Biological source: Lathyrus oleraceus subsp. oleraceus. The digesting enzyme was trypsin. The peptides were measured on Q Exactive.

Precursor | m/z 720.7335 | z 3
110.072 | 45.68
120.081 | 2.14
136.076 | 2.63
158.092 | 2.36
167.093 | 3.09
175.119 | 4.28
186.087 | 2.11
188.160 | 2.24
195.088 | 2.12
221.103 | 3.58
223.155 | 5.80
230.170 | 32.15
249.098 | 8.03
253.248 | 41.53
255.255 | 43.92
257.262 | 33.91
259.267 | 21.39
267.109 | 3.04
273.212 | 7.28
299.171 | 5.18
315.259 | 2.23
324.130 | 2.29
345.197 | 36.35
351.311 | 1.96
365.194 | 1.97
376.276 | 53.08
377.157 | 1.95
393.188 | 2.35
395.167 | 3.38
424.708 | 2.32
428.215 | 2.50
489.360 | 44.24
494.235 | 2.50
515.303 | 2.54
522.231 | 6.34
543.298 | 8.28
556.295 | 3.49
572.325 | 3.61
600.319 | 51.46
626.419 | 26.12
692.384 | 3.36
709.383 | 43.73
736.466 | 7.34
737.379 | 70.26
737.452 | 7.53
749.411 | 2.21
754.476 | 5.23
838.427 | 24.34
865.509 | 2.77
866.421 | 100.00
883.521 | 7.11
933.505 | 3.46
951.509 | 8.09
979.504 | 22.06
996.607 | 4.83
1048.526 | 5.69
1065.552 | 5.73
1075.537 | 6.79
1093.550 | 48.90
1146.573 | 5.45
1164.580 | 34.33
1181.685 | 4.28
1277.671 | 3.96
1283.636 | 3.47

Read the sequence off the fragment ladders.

The neutral mass is 2159.179 Da for the 3+ precursor at m/z 720.7335.

y series from the C-terminal end, starting value H2O + H+ (19.018):
y1 376.276: +357.258 = K(+229.16)
y2 489.360: +113.084 = L/I
y3 626.419: +137.059 = H
y4 754.476: +128.057 = Q
y5 883.521: +129.045 = E
y6 996.607: +113.086 = L/I
y8 1181.685: +185.078 = possibly A + N, or G + Q (order not shown)
Delta mass, final y ion to intact peptide (MH+): 978.50 = a gap that this step does not resolve

For the b series, read from the N-terminus and start from a proton (1.007):
b1 345.197: +344.190 = D with the terminal +229.16
b3 543.298: +198.101 = possibly P + T (order not shown)
b4 600.319: +57.021 = G
b5 737.379: +137.060 = H
b6 866.421: +129.042 = E
b7 979.504: +113.083 = L/I
b8 1093.550: +114.046 = N
b9 1164.580: +71.030 = A
b10 1277.671: +113.091 = L/I

Result: [TMT6plex]-D<198.101>GHELNALEQHLK[TMT6plex], incomplete where a mass is shown. L stands for leucine or isoleucine, which have the same mass.

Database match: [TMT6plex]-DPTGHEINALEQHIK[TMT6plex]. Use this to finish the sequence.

- PT: calculated 198.100, observed 198.101
Total: 2159.174 Da calculated, 2159.179 Da from the precursor.

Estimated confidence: 99%
Peaks accounted for:
110.072 immonium H
158.092 NA-CO internal
167.093 GH-CO internal
186.087 NA internal
195.088 GH internal
230.170 intact tag
249.098 HE-H2O internal
267.109 HE internal
299.171 INA internal
324.130 GHE internal
345.197 b_1+
376.276 y_1+
377.157 EQH-H2O internal
393.188 PTGH internal
395.167 EQH internal
424.708 b_6-H2O++
428.215 EINA internal
489.360 y_2+
494.235 HEIN internal
515.303 a_3+
522.231 PTGHE internal
543.298 b_3+
572.325 a_4+
600.319 b_4+
626.419 y_3+
709.383 a_5+
736.466 y_4-H2O+
737.379 b_5+
737.452 y_4-NH3+
754.476 y_4+
838.427 a_6+
865.509 y_5-H2O+
866.421 b_6+
883.521 y_5+
951.509 a_7+
979.504 b_7+
996.607 y_6+
1065.552 a_8+
1075.537 b_8-H2O+
1093.550 b_8+
1146.573 b_9-H2O+
1164.580 b_9+
1181.685 y_8+
1277.671 b_10+